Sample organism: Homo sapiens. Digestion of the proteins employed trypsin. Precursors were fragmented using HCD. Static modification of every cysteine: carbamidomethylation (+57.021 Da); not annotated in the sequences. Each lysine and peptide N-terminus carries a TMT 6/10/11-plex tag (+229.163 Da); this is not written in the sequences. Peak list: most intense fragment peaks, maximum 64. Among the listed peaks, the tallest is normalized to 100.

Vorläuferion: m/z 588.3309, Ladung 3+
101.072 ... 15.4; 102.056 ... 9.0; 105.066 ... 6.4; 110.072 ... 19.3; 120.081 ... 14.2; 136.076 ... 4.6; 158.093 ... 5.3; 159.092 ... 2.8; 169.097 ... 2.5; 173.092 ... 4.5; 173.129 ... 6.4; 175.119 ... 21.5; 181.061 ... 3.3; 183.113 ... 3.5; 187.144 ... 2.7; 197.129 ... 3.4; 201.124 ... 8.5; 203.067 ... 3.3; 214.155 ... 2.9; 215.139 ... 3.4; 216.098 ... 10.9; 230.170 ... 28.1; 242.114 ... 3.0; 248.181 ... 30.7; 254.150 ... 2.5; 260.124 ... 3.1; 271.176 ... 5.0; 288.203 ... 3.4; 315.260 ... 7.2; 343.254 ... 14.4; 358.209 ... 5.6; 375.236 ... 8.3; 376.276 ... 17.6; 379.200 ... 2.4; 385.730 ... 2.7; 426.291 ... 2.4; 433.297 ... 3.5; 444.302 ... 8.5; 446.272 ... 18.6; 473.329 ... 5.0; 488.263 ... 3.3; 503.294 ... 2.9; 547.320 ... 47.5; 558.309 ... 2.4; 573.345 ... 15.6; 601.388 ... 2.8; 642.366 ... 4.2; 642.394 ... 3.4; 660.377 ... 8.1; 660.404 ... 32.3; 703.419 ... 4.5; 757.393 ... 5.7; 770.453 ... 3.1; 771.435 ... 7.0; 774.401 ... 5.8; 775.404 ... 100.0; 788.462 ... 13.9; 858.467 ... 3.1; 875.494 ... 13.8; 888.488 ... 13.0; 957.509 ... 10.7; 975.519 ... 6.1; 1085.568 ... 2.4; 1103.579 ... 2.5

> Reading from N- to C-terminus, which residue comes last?
The residue is arginine (R).

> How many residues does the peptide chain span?
A total of 14 residues.

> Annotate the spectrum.
175.12: y1 +R | 288.20: y2 +I | 375.24: y3 +S | 446.27: y4 +A | 547.32: y5 +T | 660.40: y6 +L | 788.46: y7 +Q | 875.49: y8 +S | 343.25: b1 +I | 444.30: b2 +T | 573.35: b3 +E | 660.38: b4 +S | 775.40: b5 +D | 888.49: b6 +L | 975.52: b7 +S | 1103.58: b8 +Q | 158.09: y1-NH3 | 271.18: y2-NH3 | 358.21: y3-NH3 | 642.39: y6-H2O | 770.45: y7-H2O | 771.44: y7-NH3 | 385.73: y7-H2O++ | 858.47: y8-NH3 | 426.29: b2-H2O | 642.37: b4-H2O | 757.39: b5-H2O | 957.51: b7-H2O | 1085.57: b8-H2O | 315.26: a1 | 173.09: internal TA | 173.13: internal LS-CO | 183.11: internal LS-H2O | 187.14: internal LT-CO | 197.13: internal LT-H2O | 201.12: internal LS | 203.07: internal SD | 215.14: internal LT | 216.10: internal SQ | 242.11: internal TAS-H2O | 260.12: internal TAS | 101.07: Q immonium | 102.06: E immonium | 230.17: tag ion

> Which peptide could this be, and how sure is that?
* ITESDLSQLTASIR - 99%

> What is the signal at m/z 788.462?
Peak at m/z 788.462, assigned y7: the last 7 residues (QLTASIR), charge 1+.